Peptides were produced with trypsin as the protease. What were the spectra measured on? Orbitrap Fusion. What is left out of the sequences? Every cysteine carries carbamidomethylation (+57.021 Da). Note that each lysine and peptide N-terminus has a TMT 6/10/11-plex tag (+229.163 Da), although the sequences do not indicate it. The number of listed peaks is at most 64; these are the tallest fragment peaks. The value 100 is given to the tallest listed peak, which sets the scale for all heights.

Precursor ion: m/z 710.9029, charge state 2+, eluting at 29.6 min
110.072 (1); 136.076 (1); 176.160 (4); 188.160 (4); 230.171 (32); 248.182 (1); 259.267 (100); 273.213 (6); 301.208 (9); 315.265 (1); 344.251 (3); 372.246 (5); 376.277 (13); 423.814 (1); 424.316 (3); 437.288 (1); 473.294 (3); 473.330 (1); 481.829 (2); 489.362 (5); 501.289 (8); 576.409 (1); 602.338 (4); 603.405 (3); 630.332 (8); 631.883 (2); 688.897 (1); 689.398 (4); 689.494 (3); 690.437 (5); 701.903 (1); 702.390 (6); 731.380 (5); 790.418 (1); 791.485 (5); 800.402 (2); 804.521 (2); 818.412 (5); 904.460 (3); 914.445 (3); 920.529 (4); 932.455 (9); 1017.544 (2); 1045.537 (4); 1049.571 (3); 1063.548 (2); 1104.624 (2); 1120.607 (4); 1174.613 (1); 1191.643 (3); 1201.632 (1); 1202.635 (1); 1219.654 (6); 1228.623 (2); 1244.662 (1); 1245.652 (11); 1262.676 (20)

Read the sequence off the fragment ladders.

From precursor m/z 710.9029 and charge 2+, the neutral mass comes to 1419.791 Da.

y ions, from the C-terminus, starting at water plus a proton (19.018):
y1 376.277: +357.259 = K(+229.16)
y2 489.362: +113.085 = L/I
y3 603.405: +114.043 = N
y4 690.437: +87.032 = S
y5 791.485: +101.048 = T
y6 920.529: +129.044 = E
y7 1049.571: +129.042 = E
y8 1120.607: +71.036 = A
Difference between MH+ and the last y ion: 300.19 = A with the terminal +229.16

b series, read from the N-terminus, beginning at a proton (1.007):
b1 301.208: +300.201 = A with the terminal +229.16
b2 372.246: +71.038 = A
b3 501.289: +129.043 = E
b4 630.332: +129.043 = E
b5 731.380: +101.048 = T
b6 818.412: +87.032 = S
b7 932.455: +114.043 = N
b8 1045.537: +113.082 = L/I
Remainder from the last b ion to MH+ minus water: 357.25 = K(+229.16)

Match: AAEETSNLK, calculated mass 1419.798 Da. The mass differences alone cannot distinguish L from I.

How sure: high, 99%
Fragment matches: 376.277 -> y1; 489.362 -> y2; 603.405 -> y3; 690.437 -> y4; 791.485 -> y5; 920.529 -> y6; 1049.571 -> y7; 1120.607 -> y8; 301.208 -> b1; 372.246 -> b2; 501.289 -> b3; 630.332 -> b4; 731.380 -> b5; 818.412 -> b6; 932.455 -> b7; 1045.537 -> b8; 800.402 -> b6-H2O; 914.445 -> b7-H2O; 273.213 -> a1; 344.251 -> a2; 473.294 -> a3; 602.338 -> a4; 790.418 -> a6; 904.460 -> a7; 1017.544 -> a8; 701.903 -> precursor-H2O^2; 702.390 -> precursor-NH3^2; 230.171 -> tag ion